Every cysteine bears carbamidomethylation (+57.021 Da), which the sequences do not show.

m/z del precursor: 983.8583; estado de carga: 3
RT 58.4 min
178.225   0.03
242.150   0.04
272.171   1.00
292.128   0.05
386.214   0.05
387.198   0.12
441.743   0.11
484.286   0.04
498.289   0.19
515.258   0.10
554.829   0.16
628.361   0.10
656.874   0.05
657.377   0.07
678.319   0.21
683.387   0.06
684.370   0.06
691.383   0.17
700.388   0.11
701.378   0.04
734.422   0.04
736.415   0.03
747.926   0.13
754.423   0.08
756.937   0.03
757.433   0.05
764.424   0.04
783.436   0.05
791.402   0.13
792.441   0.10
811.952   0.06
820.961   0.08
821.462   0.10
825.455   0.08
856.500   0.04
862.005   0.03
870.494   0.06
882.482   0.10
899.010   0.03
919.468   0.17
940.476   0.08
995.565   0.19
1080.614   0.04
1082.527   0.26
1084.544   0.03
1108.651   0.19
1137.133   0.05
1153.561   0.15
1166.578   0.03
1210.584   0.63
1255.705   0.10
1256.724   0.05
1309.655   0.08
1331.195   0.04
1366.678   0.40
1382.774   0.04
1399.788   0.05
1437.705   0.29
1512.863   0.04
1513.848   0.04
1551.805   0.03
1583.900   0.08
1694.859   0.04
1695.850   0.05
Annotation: internal QL (242.150); y2 (272.171); internal YQ (292.128); b4 (386.214); y3 (387.198); b10++ (441.743); b11++ (498.289); y4 (515.258); b12++ (554.829); b13++ (628.361); b14++ (656.874); b14++ 13C (657.377); y5 (678.319); b7 (683.387); b15-H2O++ (691.383); b15++ (700.388); b8-H2O (736.415); b16-H2O++ (747.926); b8 (754.423); b16++ (756.937); b16++ 13C (757.433); b17-H2O++ (783.436); y6 (791.402); b17++ (792.441); b18-H2O++ (811.952); b18++ (820.961); b18++ 13C (821.462); b9 (825.455); b19++ (870.494); b10 (882.482); b20++ (899.010); y7 (919.468); b11 (995.565); y8 (1082.527); b12 (1108.651); y9 (1153.561); y10 (1210.584); b13 (1255.705); y11 (1309.655); b27-NH3++ (1331.195); y12 (1366.678); b15 (1399.788); y13 (1437.705); b16 (1512.863); b17 (1583.900); y16 (1694.859); y16 13C (1695.850)
Leading candidate: TGRAPSLAAGLLFGSLAGVGAYQLYQDPR
Conf.: 99%
PTMs: none; Chemical formula: C133H209N37O39; Calculated mass: 2948.5508 Da; Share of listed intensity explained: 90%; Cleavages seen: 22 of 28; Order taken from the database: T1-A4, P5-L7, P28-R29

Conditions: The sample: run type: standard. Fragmentation was carried out by HCD. These are synthetic peptides, not a digest.